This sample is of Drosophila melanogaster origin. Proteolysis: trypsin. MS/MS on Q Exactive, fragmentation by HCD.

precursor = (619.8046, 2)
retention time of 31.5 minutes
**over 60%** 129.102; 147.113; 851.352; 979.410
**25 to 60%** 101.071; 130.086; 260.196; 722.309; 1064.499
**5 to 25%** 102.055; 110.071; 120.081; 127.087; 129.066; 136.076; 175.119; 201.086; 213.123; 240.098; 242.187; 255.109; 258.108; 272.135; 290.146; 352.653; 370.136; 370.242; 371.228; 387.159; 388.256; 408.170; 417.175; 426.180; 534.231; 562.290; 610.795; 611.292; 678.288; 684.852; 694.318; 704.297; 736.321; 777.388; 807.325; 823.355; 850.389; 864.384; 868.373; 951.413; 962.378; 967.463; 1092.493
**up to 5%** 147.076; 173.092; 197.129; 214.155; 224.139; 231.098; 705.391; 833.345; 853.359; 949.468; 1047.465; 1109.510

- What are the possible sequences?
  DRDFSTEQIK (almost certain, 99%)

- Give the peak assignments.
  101.071: imm Q
102.055: imm E
120.081: imm F
129.102: y_1-H2O
130.086: y_1-NH3
147.113: y_1
231.098: int. TE
240.098: int. EQ-H2O
242.187: y_2-H2O
255.109: b_2-NH3
258.108: int. EQ
260.196: y_2
272.135: b_2
352.653: b_6-H2O(2+)
370.136: b_3-NH3
370.242: y_3-H2O
371.228: y_3-NH3
387.159: b_3
388.256: y_3
417.175: b_7-H2O(2+)
426.180: b_7(2+)
534.231: b_4
562.290: y_9(2+)
610.795: precursor-H2O(2+)
611.292: precursor-NH3(2+)
694.318: a_6
704.297: b_6-H2O
722.309: b_6
823.355: a_7
833.345: b_7-H2O
851.352: b_7
949.468: y_8-H2O
951.413: a_8
962.378: b_8-NH3
967.463: y_8
979.410: b_8
1064.499: a_9
1092.493: b_9